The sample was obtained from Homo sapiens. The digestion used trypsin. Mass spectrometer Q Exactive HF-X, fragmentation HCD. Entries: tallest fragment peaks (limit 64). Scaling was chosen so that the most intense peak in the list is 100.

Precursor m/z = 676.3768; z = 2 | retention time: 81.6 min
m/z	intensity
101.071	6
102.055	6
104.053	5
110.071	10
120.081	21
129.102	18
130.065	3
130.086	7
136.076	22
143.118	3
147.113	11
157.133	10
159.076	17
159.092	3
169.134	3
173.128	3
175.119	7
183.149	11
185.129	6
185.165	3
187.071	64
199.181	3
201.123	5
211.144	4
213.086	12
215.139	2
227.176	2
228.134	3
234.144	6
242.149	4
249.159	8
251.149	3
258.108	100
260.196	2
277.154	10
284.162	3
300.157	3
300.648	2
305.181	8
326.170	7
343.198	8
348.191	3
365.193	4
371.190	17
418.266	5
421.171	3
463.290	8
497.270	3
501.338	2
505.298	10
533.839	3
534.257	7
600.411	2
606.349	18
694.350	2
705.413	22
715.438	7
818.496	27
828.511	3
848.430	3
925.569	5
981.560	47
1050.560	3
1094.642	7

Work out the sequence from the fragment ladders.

Given a precursor m/z of 676.3768 and a charge of 2+, the neutral mass equals 1350.739 Da.

y-ion ladder, read starting at the C-terminus, from H2O plus a proton (19.018):
y1 147.113: +128.095 = K
y2 234.144: +87.031 = S
y3 305.181: +71.037 = A
y4 418.266: +113.085 = L/I
y5 505.298: +87.032 = S
y6 606.349: +101.051 = T
y7 705.413: +99.064 = V
y8 818.496: +113.083 = L/I
y9 981.560: +163.064 = Y
y10 1094.642: +113.082 = L/I
MH+ - last y ion: 257.10 = tentatively A + W, or E + Q, order unknown

With a proton (1.007) as the starting point, the b ladder from the N-terminus reads:
b? 187.071: +186.064 = tentatively W, or A + D, or E + G, order unknown
b? 258.108: +71.037 = A
b? 371.190: +113.082 = L/I
b? 534.257: +163.067 = Y

Reading, N- to C-terminus: [186.064]ALYLVTSLASK (unresolved stretches are given as masses). Mass does not tell L from I, so L stands for either.

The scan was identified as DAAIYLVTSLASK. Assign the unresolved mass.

186.064: DA, 186.064 by calculation
Whole peptide: calculated 1350.739 Da, measured 1350.739.

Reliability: high
Identified fragments:
y1-H2O: 129.10
y1-NH3: 130.09
Y immonium: 136.08
y1: 147.11
AI-CO internal: 157.13
a2: 159.08
VT-CO internal: 173.13
AI internal: 185.13
b2: 187.07
VT internal: 201.12
y2: 234.14
IY-CO internal: 249.16
b3: 258.11
IY internal: 277.15
y3: 305.18
a4: 343.20
AIY internal: 348.19
b4: 371.19
y4: 418.27
y5: 505.30
b5: 534.26
y6: 606.35
y7: 705.41
y8: 818.50
y9: 981.56
y10: 1094.64